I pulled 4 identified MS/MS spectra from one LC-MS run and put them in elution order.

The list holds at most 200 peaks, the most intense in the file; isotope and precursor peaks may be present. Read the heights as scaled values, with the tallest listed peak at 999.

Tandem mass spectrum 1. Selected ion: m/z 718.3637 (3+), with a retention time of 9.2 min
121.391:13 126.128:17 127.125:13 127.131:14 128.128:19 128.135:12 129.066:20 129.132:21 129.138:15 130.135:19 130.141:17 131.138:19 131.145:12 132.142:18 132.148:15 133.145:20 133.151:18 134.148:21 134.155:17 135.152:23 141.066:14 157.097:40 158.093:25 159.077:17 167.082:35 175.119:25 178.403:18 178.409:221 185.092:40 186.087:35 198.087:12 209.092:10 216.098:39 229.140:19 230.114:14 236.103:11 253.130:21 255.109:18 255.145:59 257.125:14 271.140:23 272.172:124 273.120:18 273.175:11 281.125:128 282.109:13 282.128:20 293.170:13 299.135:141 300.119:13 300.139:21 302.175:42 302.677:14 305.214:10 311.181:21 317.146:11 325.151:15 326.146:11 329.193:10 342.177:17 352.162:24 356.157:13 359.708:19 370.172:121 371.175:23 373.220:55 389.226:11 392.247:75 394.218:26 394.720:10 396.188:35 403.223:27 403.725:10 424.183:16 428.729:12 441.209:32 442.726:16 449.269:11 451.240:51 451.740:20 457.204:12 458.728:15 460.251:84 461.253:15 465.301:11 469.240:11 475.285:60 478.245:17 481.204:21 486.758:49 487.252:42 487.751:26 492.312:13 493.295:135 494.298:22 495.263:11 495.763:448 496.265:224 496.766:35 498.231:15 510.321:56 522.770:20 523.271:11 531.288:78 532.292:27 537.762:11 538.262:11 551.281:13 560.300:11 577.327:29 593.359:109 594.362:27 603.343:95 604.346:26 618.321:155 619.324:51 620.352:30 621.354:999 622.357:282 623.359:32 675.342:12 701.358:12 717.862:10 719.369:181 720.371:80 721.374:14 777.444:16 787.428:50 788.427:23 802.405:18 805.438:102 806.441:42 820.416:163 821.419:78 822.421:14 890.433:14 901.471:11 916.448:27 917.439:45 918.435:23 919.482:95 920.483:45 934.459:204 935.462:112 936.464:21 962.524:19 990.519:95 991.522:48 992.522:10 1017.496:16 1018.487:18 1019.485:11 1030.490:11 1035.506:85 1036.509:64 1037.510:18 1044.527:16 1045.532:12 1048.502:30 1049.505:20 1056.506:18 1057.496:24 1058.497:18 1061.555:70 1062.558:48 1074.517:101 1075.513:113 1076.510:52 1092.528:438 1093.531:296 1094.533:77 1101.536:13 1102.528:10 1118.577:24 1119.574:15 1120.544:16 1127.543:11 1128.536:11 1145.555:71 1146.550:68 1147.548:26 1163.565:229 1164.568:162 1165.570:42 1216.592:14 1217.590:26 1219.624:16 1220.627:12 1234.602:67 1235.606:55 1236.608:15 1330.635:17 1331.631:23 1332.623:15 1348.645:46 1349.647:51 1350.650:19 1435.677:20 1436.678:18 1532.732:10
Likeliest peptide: [+304.2071]-STQPSNAAGTNTTSASTPR (prob. 0.99)
Monoisotopic mass: 2152.0681 Da; Specificity: one end was not made by the enzyme
Annotated peaks:
* 175.119 = y1
* 272.172 = y2
* 373.220 = y3
* 460.251 = y4
* 531.288 = y5
* 618.321 = y6
* 820.416 = y8
* 934.459 = y9
* 1035.506 = y10
* 1092.528 = y11
* 1163.565 = y12
* 1234.602 = y13
* 1348.645 = y14
* 1435.677 = y15
* 1532.732 = y16
* 392.247 = b1
* 493.295 = b2
* 621.354 = b3
* 805.438 = b5
* 919.482 = b6
* 990.519 = b7
* 1061.555 = b8
* 1118.577 = b9
* 1219.624 = b10
* 158.093 = y1-NH3
* 255.145 = y2-NH3
* 701.358 = y7-H2O
* 802.405 = y8-H2O
* 916.448 = y9-H2O
* 917.439 = y9-NH3
* 458.728 = y9-H2O++
* 1017.496 = y10-H2O
* 1018.487 = y10-NH3
* 1074.517 = y11-H2O
* 537.762 = y11-H2O++
* 1145.555 = y12-H2O
* 1216.592 = y13-H2O
* 1330.635 = y14-H2O
* 475.285 = b2-H2O
* 603.343 = b3-H2O
* 787.428 = b5-H2O
* 901.471 = b6-H2O
* 1044.527 = b8-NH3
* 465.301 = a2
* 593.359 = a3
* 777.444 = a5
* 962.524 = a7
* 129.066 = int. AG
* 141.066 = int. GT-H2O
* 157.097 = int. PS-CO
* 159.077 = int. GT
* 167.082 = int. PS-H2O
* 185.092 = int. PS
* 186.087 = int. NA
* 198.087 = int. TN-H2O
* 216.098 = int. TN
* 230.114 = int. TQ
* 255.109 = int. SNA-H2O
* 257.125 = int. NAA
* 273.120 = int. SNA
* 281.125 = int. PSN-H2O
* 299.135 = int. PSN
* 317.146 = int. TNT
* 370.172 = int. PSNA
* 441.209 = int. PSNAA
* 498.231 = int. PSNAAG
* 305.214 = whole tag
* 126.128 = reporter
* 127.125 = reporter
* 127.131 = reporter
* 128.128 = reporter
* 128.135 = reporter
* 129.132 = reporter
* 129.138 = reporter
* 130.135 = reporter
* 130.141 = reporter
* 131.138 = reporter
* 131.145 = reporter
* 132.142 = reporter
* 132.148 = reporter
* 133.145 = reporter
* 133.151 = reporter
* 134.148 = reporter
* 134.155 = reporter
* 135.152 = reporter
* 273.175 = y2 13C
* 282.128 = int. PSN-H2O 13C
* 300.139 = int. PSN 13C
* 371.175 = int. PSNA 13C
* 461.253 = y4 13C
* 494.298 = b2 13C
* 532.292 = y5 13C
* 538.262 = y11-H2O++ 13C
* 594.362 = a3 13C
* 604.346 = b3-H2O 13C
* 619.324 = y6 13C
* 622.357 = b3 13C
* 623.359 = b3 13C2
* 788.427 = b5-H2O 13C
* 806.441 = b5 13C
* 821.419 = y8 13C
* 822.421 = y8 13C2
* 918.435 = y9-NH3 13C
* 920.483 = b6 13C
* 935.462 = y9 13C
* 936.464 = y9 13C2
* 991.522 = b7 13C
* 992.522 = b7 13C2
* 1019.485 = y10-NH3 13C
* 1036.509 = y10 13C
* 1037.510 = y10 13C2
* 1045.532 = b8-NH3 13C
* 1062.558 = b8 13C
* 1075.513 = y11-H2O 13C
* 1076.510 = y11-H2O 13C2
* 1093.531 = y11 13C
* 1094.533 = y11 13C2
* 1119.574 = b9 13C
* 1146.550 = y12-H2O 13C
* 1147.548 = y12-H2O 13C2
* 1164.568 = y12 13C
* 1165.570 = y12 13C2
* 1220.627 = b10 13C
* 1235.606 = y13 13C
* 1236.608 = y13 13C2
* 1331.631 = y14-H2O 13C
* 1332.623 = y14-H2O 13C2
* 1349.647 = y14 13C
* 1350.650 = y14 13C2
* 1436.678 = y15 13C

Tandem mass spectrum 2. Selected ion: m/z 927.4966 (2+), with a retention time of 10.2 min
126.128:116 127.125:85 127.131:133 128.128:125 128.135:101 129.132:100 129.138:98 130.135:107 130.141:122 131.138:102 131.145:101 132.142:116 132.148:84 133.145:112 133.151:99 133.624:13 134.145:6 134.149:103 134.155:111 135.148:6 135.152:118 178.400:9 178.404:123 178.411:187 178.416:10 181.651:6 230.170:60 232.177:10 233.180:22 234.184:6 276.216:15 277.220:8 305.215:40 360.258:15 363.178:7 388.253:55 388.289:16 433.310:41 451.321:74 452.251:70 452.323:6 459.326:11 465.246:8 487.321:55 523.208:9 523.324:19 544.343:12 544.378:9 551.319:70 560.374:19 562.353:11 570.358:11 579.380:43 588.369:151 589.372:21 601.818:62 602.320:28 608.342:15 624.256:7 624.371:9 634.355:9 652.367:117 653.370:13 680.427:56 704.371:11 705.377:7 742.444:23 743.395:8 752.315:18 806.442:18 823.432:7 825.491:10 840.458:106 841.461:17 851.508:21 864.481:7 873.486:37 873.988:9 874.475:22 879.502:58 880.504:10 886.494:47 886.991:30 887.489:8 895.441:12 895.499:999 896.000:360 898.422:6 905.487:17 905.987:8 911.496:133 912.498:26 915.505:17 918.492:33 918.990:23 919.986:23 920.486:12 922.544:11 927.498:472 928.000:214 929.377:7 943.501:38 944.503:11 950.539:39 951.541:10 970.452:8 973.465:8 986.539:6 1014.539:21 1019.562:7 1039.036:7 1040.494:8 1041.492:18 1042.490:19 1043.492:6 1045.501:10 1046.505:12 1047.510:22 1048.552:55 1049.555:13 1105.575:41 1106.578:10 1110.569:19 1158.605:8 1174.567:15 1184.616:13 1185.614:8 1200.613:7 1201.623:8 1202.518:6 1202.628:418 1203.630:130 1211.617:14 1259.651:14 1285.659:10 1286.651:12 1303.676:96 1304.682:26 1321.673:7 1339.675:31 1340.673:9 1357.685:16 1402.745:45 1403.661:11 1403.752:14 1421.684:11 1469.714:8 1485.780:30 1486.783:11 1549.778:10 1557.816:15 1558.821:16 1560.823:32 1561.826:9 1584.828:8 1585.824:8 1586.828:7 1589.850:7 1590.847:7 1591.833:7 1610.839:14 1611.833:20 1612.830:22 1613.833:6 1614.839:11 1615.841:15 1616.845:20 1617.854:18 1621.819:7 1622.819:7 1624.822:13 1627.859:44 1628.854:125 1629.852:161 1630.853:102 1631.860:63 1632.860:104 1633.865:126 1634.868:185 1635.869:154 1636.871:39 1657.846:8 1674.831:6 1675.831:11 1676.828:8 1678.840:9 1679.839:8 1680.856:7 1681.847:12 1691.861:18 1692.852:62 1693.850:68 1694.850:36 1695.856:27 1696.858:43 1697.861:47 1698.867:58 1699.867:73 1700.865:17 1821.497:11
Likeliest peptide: [+304.2071]-M[+15.9949]VTPGHAC[+57.0215]TQK[+304.2071] (prob. 0.99)
Monoisotopic mass: 1852.9785 Da; Specificity: one end was not made by the enzyme
Annotated peaks:
* 451.321 = y1
* 579.380 = y2
* 680.427 = y3
* 840.458 = y4
* 911.496 = y5
* 1048.552 = y6
* 1105.575 = y7
* 1202.628 = y8
* 601.818 = y8++
* 1303.676 = y9
* 1402.745 = y10
* 452.251 = b1
* 551.319 = b2
* 652.367 = b3
* 806.442 = b5
* 943.501 = b6
* 1014.539 = b7
* 1174.567 = b8
* 433.310 = y1-H2O
* 562.353 = y2-NH3
* 823.432 = y4-NH3
* 1184.616 = y8-H2O
* 1285.659 = y9-H2O
* 1286.651 = y9-NH3
* 487.321 = b2-CH4SO
* 588.369 = b3-CH4SO
* 634.355 = b3-H2O
* 742.444 = b5-CH4SO
* 879.502 = b6-CH4SO
* 950.539 = b7-CH4SO
* 1110.569 = b8-CH4SO
* 1211.617 = b9-CH4SO
* 1339.675 = b10-CH4SO
* 523.324 = a2
* 624.371 = a3
* 915.505 = a6
* 986.539 = a7
* 895.499 = precursor-CH4SO++
* 918.492 = precursor-H2O++
* 927.498 = precursor++
* 363.178 = int. PGHA
* 523.208 = int. PGHAC[+57.0215]
* 624.256 = int. PGHAC[+57.0215]T
* 305.215 = whole tag
* 126.128 = reporter
* 127.125 = reporter
* 127.131 = reporter
* 128.128 = reporter
* 128.135 = reporter
* 129.132 = reporter
* 129.138 = reporter
* 130.135 = reporter
* 130.141 = reporter
* 131.138 = reporter
* 131.145 = reporter
* 132.142 = reporter
* 132.148 = reporter
* 133.145 = reporter
* 133.151 = reporter
* 134.145 = reporter
* 134.149 = reporter
* 134.155 = reporter
* 135.148 = reporter
* 135.152 = reporter
* 452.323 = y1 13C
* 589.372 = b3-CH4SO 13C
* 602.320 = y8++ 13C
* 653.370 = b3 13C
* 841.461 = y4 13C
* 880.504 = b6-CH4SO 13C
* 896.000 = precursor-CH4SO++ 13C
* 912.498 = y5 13C
* 918.990 = precursor-H2O++ 13C
* 928.000 = precursor++ 13C
* 944.503 = b6 13C
* 951.541 = b7-CH4SO 13C
* 1049.555 = y6 13C
* 1106.578 = y7 13C
* 1185.614 = y8-H2O 13C
* 1203.630 = y8 13C
* 1304.682 = y9 13C
* 1340.673 = b10-CH4SO 13C
* 1403.752 = y10 13C

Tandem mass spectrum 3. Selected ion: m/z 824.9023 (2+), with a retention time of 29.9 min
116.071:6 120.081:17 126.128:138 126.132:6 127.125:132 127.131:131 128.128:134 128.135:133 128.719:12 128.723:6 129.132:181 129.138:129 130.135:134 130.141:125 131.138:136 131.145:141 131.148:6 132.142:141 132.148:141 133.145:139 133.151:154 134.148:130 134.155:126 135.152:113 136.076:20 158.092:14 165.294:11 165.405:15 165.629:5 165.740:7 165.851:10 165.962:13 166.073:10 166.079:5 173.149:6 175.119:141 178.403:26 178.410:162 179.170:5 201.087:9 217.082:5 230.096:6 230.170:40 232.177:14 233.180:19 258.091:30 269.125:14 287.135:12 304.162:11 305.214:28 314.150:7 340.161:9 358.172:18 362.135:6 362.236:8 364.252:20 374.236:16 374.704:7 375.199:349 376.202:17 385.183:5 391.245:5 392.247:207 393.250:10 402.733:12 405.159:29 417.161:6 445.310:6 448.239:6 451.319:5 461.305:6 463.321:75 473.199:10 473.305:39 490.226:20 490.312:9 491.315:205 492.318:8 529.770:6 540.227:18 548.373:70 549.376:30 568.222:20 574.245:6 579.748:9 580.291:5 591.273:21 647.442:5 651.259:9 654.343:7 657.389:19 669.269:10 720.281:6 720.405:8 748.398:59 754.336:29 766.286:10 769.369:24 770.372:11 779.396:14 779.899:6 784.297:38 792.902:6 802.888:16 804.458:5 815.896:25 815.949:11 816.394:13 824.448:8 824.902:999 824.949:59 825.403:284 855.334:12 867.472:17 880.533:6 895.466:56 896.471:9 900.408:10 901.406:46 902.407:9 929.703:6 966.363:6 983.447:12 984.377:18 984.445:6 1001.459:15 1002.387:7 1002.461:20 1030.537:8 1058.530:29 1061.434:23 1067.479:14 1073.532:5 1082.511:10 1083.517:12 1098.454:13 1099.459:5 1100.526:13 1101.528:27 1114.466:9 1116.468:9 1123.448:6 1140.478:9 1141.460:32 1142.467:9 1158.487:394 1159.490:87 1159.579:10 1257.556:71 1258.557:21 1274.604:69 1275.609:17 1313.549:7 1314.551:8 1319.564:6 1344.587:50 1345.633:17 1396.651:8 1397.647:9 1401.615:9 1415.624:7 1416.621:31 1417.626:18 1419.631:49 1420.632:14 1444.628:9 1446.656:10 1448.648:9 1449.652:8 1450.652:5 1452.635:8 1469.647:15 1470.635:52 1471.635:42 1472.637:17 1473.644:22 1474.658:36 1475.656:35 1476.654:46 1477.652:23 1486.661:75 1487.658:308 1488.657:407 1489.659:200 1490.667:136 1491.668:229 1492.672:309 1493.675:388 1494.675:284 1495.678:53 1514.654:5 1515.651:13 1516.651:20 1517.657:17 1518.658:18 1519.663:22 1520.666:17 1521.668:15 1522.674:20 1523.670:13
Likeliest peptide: [+304.2071]-SVPC[+57.0215]FYTDAER (prob. 0.99)
Monoisotopic mass: 1647.7887 Da; Specificity: one end was not made by the enzyme
Annotated peaks:
* 175.119 = y1
* 304.162 = y2
* 375.199 = y3
* 490.226 = y4
* 591.273 = y5
* 754.336 = y6
* 901.406 = y7
* 1061.434 = y8
* 1158.487 = y9
* 579.748 = y9++
* 1257.556 = y10
* 392.247 = b1
* 491.315 = b2
* 748.398 = b4
* 895.466 = b5
* 1058.530 = b6
* 1159.579 = b7
* 1274.604 = b8
* 1345.633 = b9
* 158.092 = y1-NH3
* 287.135 = y2-NH3
* 358.172 = y3-NH3
* 473.199 = y4-NH3
* 574.245 = y5-NH3
* 1140.478 = y9-H2O
* 1141.460 = y9-NH3
* 473.305 = b2-H2O
* 364.252 = a1
* 463.321 = a2
* 720.405 = a4
* 867.472 = a5
* 1030.537 = a6
* 815.896 = precursor-H2O++
* 824.902 = precursor++
* 201.087 = int. AE
* 217.082 = int. TD
* 230.096 = int. PC[+57.0215]-CO
* 258.091 = int. PC[+57.0215]
* 405.159 = int. PC[+57.0215]F
* 417.161 = int. TDAE
* 568.222 = int. PC[+57.0215]FY
* 669.269 = int. PC[+57.0215]FYT
* 784.297 = int. PC[+57.0215]FYTD
* 120.081 = Imm-F
* 136.076 = Imm-Y
* 305.214 = whole tag
* 126.128 = reporter
* 126.132 = reporter
* 127.125 = reporter
* 127.131 = reporter
* 128.128 = reporter
* 128.135 = reporter
* 129.132 = reporter
* 129.138 = reporter
* 130.135 = reporter
* 130.141 = reporter
* 131.138 = reporter
* 131.145 = reporter
* 131.148 = reporter
* 132.142 = reporter
* 132.148 = reporter
* 133.145 = reporter
* 133.151 = reporter
* 134.148 = reporter
* 134.155 = reporter
* 135.152 = reporter
* 376.202 = y3 13C
* 393.250 = b1 13C
* 492.318 = b2 13C
* 816.394 = precursor-H2O++ 13C
* 825.403 = precursor++ 13C
* 896.471 = b5 13C
* 902.407 = y7 13C
* 1142.467 = y9-NH3 13C
* 1159.490 = y9 13C
* 1258.557 = y10 13C
* 1275.609 = b8 13C

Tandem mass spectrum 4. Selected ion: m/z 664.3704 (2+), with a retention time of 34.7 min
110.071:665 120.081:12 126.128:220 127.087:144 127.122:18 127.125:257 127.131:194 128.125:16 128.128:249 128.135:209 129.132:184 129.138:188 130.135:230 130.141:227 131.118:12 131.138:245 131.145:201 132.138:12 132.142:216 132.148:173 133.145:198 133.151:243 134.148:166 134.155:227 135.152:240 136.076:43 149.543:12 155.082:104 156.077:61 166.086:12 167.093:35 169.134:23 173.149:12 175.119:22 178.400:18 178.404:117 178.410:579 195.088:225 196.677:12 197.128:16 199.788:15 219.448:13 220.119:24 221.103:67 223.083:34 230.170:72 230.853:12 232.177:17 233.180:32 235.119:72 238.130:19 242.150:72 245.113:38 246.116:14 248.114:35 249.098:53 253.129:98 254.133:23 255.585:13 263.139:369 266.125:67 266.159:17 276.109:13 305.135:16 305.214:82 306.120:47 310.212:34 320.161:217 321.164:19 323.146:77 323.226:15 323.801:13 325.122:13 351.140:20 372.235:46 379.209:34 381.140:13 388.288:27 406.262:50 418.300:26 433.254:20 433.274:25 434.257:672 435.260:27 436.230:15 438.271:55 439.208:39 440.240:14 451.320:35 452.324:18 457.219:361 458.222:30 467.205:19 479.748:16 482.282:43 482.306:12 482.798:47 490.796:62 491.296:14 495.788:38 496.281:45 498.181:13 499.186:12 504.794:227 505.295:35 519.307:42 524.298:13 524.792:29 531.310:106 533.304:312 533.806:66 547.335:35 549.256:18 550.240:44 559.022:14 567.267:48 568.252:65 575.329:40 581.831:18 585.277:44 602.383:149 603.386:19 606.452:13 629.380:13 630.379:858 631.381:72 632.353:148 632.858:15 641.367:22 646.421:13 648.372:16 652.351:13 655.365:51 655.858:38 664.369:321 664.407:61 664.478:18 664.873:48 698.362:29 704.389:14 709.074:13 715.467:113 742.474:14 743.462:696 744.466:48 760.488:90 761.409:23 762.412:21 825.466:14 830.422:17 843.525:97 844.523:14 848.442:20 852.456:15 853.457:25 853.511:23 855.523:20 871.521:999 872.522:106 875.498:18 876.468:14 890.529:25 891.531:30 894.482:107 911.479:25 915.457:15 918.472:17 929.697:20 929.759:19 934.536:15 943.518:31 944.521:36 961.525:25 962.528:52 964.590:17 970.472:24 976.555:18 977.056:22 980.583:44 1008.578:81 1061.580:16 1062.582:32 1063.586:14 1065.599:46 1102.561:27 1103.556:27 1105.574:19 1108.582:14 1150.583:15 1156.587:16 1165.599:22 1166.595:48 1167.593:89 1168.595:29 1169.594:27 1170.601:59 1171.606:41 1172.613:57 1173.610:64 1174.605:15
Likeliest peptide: [+304.2071]-EPVIQHGPF (prob. 0.99)
Monoisotopic mass: 1326.7257 Da; Specificity: one end was not made by the enzyme
Annotated peaks:
* 166.086 = y1
* 263.139 = y2
* 320.161 = y3
* 457.219 = y4
* 585.277 = y5
* 698.362 = y6
* 894.482 = y8
* 434.257 = b1
* 531.310 = b2
* 630.379 = b3
* 743.462 = b4
* 871.521 = b5
* 1008.578 = b6
* 504.794 = b6++
* 1065.599 = b7
* 533.304 = b7++
* 581.831 = b8++
* 439.208 = y4-H2O
* 568.252 = y5-NH3
* 853.511 = b5-H2O
* 495.788 = b6-H2O++
* 496.281 = b6-NH3++
* 524.298 = b7-H2O++
* 524.792 = b7-NH3++
* 406.262 = a1
* 602.383 = a3
* 715.467 = a4
* 843.525 = a5
* 980.583 = a6
* 655.365 = precursor-H2O++
* 655.858 = precursor-NH3++
* 664.369 = precursor++
* 127.087 = int. GP-CO
* 155.082 = int. GP
* 167.093 = int. HG-CO
* 169.134 = int. PV-CO
* 195.088 = int. HG
* 197.128 = int. PV
* 238.130 = int. QH-CO
* 242.150 = int. IQ
* 266.125 = int. QH
* 310.212 = int. PVI
* 323.146 = int. QHG
* 379.209 = int. IQH
* 436.230 = int. IQHG
* 438.271 = int. PVIQ
* 575.329 = int. PVIQH
* 632.353 = int. PVIQHG
* 110.071 = Imm-H
* 120.081 = Imm-F
* 305.214 = whole tag
* 126.128 = reporter
* 127.122 = reporter
* 127.125 = reporter
* 127.131 = reporter
* 128.125 = reporter
* 128.128 = reporter
* 128.135 = reporter
* 129.132 = reporter
* 129.138 = reporter
* 130.135 = reporter
* 130.141 = reporter
* 131.138 = reporter
* 131.145 = reporter
* 132.138 = reporter
* 132.142 = reporter
* 132.148 = reporter
* 133.145 = reporter
* 133.151 = reporter
* 134.148 = reporter
* 134.155 = reporter
* 135.152 = reporter
* 321.164 = y3 13C
* 435.260 = b1 13C
* 458.222 = y4 13C
* 505.295 = b6++ 13C
* 533.806 = b7++ 13C
* 603.386 = a3 13C
* 631.381 = b3 13C
* 664.873 = precursor++ 13C
* 744.466 = b4 13C
* 844.523 = a5 13C
* 872.522 = b5 13C

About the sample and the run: Derived from Homo sapiens. Conditions of this sample: strain: HCT116; material: cell lysate; extract: soluble fraction after 48-58 °C heat gradient; multiplexed treatments: water control, O-acetyl-ADP-ribose, ADP-ribose, nicotinamide, NAD, AMP (1 mM each). Enzyme: trypsin. Spectra were recorded on Orbitrap Fusion Lumos using HCD fragmentation.